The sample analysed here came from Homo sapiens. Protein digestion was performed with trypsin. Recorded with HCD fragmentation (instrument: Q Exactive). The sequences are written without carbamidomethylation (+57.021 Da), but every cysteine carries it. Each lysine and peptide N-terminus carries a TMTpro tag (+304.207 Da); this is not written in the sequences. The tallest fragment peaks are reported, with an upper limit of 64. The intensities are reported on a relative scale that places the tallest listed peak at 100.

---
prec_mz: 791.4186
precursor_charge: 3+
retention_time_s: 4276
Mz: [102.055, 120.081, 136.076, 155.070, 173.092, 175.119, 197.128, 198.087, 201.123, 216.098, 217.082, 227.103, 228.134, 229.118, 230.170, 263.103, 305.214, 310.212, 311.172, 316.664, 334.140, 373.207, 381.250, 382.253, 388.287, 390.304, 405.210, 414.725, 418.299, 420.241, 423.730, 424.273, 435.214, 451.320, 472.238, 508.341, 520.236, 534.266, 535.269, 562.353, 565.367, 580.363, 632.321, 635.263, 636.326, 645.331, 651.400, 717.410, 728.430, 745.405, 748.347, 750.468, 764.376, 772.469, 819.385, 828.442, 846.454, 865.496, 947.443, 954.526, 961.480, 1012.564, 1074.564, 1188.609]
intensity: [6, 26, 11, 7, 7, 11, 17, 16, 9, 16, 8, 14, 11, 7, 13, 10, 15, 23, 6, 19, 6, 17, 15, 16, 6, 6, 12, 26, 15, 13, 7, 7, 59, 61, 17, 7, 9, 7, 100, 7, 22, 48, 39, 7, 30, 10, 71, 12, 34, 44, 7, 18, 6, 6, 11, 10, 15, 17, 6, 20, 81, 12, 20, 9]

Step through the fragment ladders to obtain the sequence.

Converting the precursor at m/z 791.4186 (3+) to neutral mass gives 2371.234 Da.

The y series is read from the C-terminus and starts from water plus a proton (19.018):
y1 451.320: +432.302 = K(+304.21)
y2 580.363: +129.043 = E
y3 651.400: +71.037 = A
y4 750.468: +99.068 = V
y5 865.496: +115.028 = D
y6 1012.564: +147.068 = F
Mass difference, last y ion to MH+: 1359.68 = a gap, not read here

b ladder (N-terminus first), start = proton (1.007):
b1 420.241: +419.234 = D with the terminal +304.21
b2 535.269: +115.028 = D
b3 632.321: +97.052 = P
b4 745.405: +113.084 = L/I
b5 846.454: +101.049 = T
b6 961.480: +115.026 = tentatively D
b7 1074.564: +113.084 = L/I
b8 1188.609: +114.045 = N

Between the cleavages of b 1188.609 and y 1012.564, by the precursor mass: 172.08 = possibly A + T (order not shown)

Reading, N- to C-terminus: DDPLT[gap 115.026]LN[gap 172.08]FDVAEK (unresolved stretches are given as masses). Read L as L or I.

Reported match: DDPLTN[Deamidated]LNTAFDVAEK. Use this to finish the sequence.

The gap of 115.026 is N[Deamidated], calculated 115.027.
The gap of 172.08 is TA, calculated 172.085.
Calculated mass 2371.240 Da; observed 2371.234 Da.

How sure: 0.99
Peaks accounted for: [(451.32, "y1"), (580.36, "y2"), (651.40, "y3"), (750.47, "y4"), (865.50, "y5"), (1012.56, "y6"), (420.24, "b1"), (535.27, "b2"), (632.32, "b3"), (745.41, "b4"), (846.45, "b5"), (961.48, "b6"), (1074.56, "b7"), (1188.61, "b8"), (562.35, "y2-H2O"), (828.44, "b5-H2O"), (717.41, "a4"), (173.09, "int TA"), (198.09, "int NT-H2O"), (201.12, "int N[Deamidated]L-CO"), (216.10, "int NT"), (217.08, "int TN[Deamidated]"), (228.13, "int LN"), (229.12, "int N[Deamidated]L"), (263.10, "int FD"), (334.14, "int AFD"), (102.06, "immonium E"), (120.08, "immonium F"), (305.21, "cleaved tag")]